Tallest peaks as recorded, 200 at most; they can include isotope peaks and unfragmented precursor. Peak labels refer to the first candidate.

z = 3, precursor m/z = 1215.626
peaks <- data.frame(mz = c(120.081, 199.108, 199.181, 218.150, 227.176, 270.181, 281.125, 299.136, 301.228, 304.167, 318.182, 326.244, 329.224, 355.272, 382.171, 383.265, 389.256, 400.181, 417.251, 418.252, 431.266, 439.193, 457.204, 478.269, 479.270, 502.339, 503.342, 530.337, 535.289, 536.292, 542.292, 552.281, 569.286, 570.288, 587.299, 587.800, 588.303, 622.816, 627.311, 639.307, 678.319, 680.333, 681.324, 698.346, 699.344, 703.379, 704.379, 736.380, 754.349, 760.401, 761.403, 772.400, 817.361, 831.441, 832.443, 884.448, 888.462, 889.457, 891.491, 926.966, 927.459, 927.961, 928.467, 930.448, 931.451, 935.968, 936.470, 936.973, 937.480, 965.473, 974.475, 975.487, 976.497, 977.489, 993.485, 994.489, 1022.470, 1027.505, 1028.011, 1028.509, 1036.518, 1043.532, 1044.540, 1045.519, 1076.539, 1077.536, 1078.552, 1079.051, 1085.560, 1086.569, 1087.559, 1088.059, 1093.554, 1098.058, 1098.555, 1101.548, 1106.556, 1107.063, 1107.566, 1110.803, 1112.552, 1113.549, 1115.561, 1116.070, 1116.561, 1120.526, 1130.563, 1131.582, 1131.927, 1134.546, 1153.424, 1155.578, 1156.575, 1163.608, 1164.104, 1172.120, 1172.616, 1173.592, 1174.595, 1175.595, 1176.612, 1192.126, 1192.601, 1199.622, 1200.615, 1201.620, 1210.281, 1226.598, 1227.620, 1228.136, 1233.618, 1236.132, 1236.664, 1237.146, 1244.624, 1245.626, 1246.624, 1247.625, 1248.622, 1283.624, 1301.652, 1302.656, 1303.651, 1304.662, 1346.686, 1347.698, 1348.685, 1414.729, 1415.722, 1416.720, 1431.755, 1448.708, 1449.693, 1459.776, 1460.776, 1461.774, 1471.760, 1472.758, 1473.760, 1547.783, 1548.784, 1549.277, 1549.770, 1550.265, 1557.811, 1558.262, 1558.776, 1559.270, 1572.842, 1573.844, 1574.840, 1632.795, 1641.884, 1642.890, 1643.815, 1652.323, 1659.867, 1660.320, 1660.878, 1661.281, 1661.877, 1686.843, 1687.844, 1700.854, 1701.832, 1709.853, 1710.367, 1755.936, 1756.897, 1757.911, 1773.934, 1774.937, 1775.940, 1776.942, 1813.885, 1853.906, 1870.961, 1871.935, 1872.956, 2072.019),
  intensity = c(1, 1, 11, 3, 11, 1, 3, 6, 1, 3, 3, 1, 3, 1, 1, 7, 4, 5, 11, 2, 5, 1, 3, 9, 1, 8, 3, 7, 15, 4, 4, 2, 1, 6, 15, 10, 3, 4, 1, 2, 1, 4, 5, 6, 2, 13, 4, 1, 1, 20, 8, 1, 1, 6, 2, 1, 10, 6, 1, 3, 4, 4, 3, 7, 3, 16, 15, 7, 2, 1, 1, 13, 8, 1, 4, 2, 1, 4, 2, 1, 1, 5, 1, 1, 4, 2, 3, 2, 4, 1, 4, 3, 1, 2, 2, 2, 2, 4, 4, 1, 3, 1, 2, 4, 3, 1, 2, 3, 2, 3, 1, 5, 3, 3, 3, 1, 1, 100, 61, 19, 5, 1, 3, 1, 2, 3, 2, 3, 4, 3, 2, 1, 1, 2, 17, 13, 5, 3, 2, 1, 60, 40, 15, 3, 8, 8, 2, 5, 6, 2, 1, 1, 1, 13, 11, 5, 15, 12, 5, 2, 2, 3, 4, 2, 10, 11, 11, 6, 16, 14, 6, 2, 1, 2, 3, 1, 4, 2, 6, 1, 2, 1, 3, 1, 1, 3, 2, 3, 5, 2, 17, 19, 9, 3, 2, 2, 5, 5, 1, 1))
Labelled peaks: {"120.08": "imm(F)", "199.11": "PT internal", "199.18": "a2", "218.15": "y2", "227.18": "b2", "270.18": "IVG internal", "281.13": "SNP-H2O internal", "299.14": "SNP internal", "304.17": "VGF internal", "326.24": "b3", "355.27": "a4", "383.27": "b4", "400.18": "PSNT internal", "417.25": "IVGF internal", "418.25": "IVGF internal iso1", "457.20": "PSNTG internal", "478.27": "y4", "479.27": "y4 iso1", "502.34": "a5", "503.34": "a5 iso1", "530.34": "b5", "535.29": "y5", "536.29": "y5 iso1", "570.29": "PSNTGI internal", "587.30": "y13^2+", "587.80": "y13^2+ iso1", "588.30": "y13^2+ iso2", "622.82": "y14^2+", "703.38": "y7", "704.38": "y7 iso1", "736.38": "y17^2+", "760.40": "y8", "761.40": "y8 iso1", "831.44": "y9", "832.44": "y9 iso1", "888.46": "y10", "891.49": "b8", "926.97": "y21-H2O^2+", "927.46": "y21-NH3^2+", "927.96": "y21-NH3^2+ iso1", "928.47": "y21-NH3^2+ iso2", "935.97": "y21^2+", "936.47": "y21^2+ iso1", "936.97": "y21^2+ iso2", "937.48": "y21^2+ iso3", "975.49": "y11", "976.50": "y11 iso1", "1027.51": "y23-H2O^2+", "1028.01": "y23-H2O^2+ iso1", "1028.51": "y23-H2O^2+ iso2", "1036.52": "b19^2+", "1076.54": "y12", "1077.54": "y12 iso1", "1078.55": "b20-NH3^2+", "1079.05": "b20-NH3^2+ iso1", "1085.56": "b10", "1086.57": "b10 iso1", "1106.56": "b21-H2O^2+", "1107.06": "b21-NH3^2+", "1107.57": "b21-NH3^2+ iso1", "1115.56": "b21^2+", "1116.07": "b21^2+ iso1", "1155.58": "y13-H2O", "1156.58": "y13-H2O iso1", "1163.61": "b22-NH3^2+", "1164.10": "b22-NH3^2+ iso1", "1172.12": "b22^2+", "1172.62": "b22^2+ iso1", "1173.59": "y13", "1174.60": "y13 iso1", "1175.60": "y13 iso2", "1192.13": "b23-NH3^2+", "1199.62": "b11", "1200.62": "b23^2+", "1226.60": "y14-H2O", "1227.62": "y14-NH3", "1236.13": "b24^2+", "1244.62": "y14", "1245.63": "y14 iso1", "1246.62": "y14 iso2", "1247.63": "y14 iso3", "1283.62": "y15-H2O", "1301.65": "y15", "1302.66": "y15 iso1", "1303.65": "y15 iso2", "1304.66": "y15 iso3", "1346.69": "b12", "1347.70": "b12 iso1", "1348.69": "y28^2+", "1414.73": "y16", "1415.72": "y16 iso1", "1416.72": "y16 iso2", "1449.69": "y30-H2O^2+", "1459.78": "b13", "1460.78": "b13 iso1", "1461.77": "b13 iso2", "1471.76": "y17", "1472.76": "y17 iso1", "1473.76": "y17 iso2", "1572.84": "b14", "1573.84": "b14 iso1", "1574.84": "b14 iso2", "1641.88": "b15-H2O", "1642.89": "b15-NH3", "1659.87": "b15", "1660.88": "b15 iso1", "1661.88": "b15 iso2", "1686.84": "y19", "1687.84": "y19 iso1", "1700.85": "y35-NH3^2+", "1755.94": "b16-H2O", "1756.90": "b16-NH3", "1757.91": "b16-NH3 iso1", "1773.93": "b16", "1774.94": "b16 iso1", "1775.94": "b16 iso2", "1776.94": "b16 iso3", "1853.91": "y21-NH3", "1870.96": "b17", "2072.02": "y23"}
Possible identities:
1. LIVGFPTYGHNFILSNPSNTGIGAPTSGAGPAGPYAK selected as M+1, 0.55
2. LIVGFPTYGHNFILSNPSN[Deamidated]TGIGAPTSGAGPAGPYAK, 0.20
3. LIVGFPTYGHNFILSN[Deamidated]PSNTGIGAPTSGAGPAGPYAK, 0.15
Species: Homo sapiens

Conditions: The analysed material came from Homo sapiens. Enzymatic digestion was performed using trypsin. The spectra were recorded with HCD fragmentation.